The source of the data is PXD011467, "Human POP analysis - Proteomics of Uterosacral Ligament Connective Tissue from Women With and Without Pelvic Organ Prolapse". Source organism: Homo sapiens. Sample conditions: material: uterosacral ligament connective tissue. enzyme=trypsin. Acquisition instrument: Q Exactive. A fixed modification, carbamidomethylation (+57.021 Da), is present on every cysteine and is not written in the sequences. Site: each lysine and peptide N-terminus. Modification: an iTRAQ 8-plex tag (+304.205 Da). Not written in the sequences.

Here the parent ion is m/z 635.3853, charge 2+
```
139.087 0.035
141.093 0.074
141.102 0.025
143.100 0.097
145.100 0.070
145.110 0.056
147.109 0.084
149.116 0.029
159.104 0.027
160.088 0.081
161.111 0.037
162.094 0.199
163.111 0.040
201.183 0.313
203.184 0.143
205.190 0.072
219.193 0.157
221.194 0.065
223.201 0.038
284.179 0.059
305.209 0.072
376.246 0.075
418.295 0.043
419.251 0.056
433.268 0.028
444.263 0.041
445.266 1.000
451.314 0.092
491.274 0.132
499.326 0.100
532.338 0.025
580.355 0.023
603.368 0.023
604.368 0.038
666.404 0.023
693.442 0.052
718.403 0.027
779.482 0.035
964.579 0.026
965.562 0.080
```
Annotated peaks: no ion series assigned
Ranking: no reliable match